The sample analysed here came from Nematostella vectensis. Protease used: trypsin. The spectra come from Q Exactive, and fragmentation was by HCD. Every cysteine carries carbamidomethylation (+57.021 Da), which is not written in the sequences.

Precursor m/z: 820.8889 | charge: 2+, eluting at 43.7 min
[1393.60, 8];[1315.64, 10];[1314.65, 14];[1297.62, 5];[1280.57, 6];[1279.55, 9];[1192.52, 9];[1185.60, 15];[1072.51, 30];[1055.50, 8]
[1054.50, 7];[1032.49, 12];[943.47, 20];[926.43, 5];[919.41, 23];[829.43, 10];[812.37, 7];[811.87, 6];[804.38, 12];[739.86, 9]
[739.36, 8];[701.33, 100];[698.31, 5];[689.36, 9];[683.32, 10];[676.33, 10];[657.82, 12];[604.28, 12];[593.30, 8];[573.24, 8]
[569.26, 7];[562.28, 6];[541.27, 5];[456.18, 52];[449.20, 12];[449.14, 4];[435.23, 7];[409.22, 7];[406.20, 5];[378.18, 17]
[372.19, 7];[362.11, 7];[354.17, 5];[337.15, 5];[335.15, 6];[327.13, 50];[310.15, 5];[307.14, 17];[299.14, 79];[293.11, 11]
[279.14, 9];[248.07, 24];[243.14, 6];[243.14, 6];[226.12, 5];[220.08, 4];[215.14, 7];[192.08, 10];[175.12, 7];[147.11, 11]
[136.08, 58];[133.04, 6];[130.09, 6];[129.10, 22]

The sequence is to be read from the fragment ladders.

Precursor (2+) at m/z 820.8889: neutral mass 1639.763 Da.

Start at 19.018 (water plus a proton) and follow the y series from the C-terminus:
y1 147.11: +128.09 = K
y2 307.14: +160.03 = C(+57.02)
y3 378.18: +71.04 = A
y5 604.28: +226.10 = a gap that could be E + P
y6 701.33: +97.05 = P
y7 829.43: +128.10 = K
y8 943.47: +114.04 = N
y9 1072.51: +129.04 = E
y10 1185.60: +113.09 = L/I
y11 1314.65: +129.05 = E
Gap between the last y ion and the whole peptide (MH+): 326.12 = tentatively Y + Y

b series, reading in from the N-terminus, initial value a proton (1.007):
b2 327.13: +326.12 = tentatively Y + Y
b3 456.18: +129.05 = E
b4 569.26: +113.08 = L/I
b5 698.31: +129.05 = E

The steps fix (326.12 Da)ELENKP(226.10 Da)ACK, where a mass stands for residues that they leave open. Any L could be I.

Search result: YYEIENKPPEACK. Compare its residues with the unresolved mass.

The gap of 326.12 is YY, calculated 326.127.
The gap of 226.10 is PE, calculated 226.095.
Total: 1639.755 Da calculated, 1639.763 Da from the precursor.

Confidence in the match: almost certain
Fragment assignments:
y1	147.11
y2	307.14
y3	378.18
y5	604.28
y6	701.33
y7	829.43
y8	943.47
y9	1072.51
y10	1185.60
y10^2	593.30
y11	1314.65
y11^2	657.82
y12^2	739.36
b2	327.13
b3	456.18
b4	569.26
b5	698.31
y1-H2O	129.10
y1-NH3	130.09
y6-H2O	683.32
y9-H2O	1054.50
y11-NH3	1297.62
a2	299.14
a4	541.27
prec-NH3^2	812.37
internal YE	293.11
internal ENK	372.19
internal YEI	406.20
immonium C(cam)	133.04
immonium Y	136.08
y12^2 13C	739.86
y9-H2O 13C	1055.50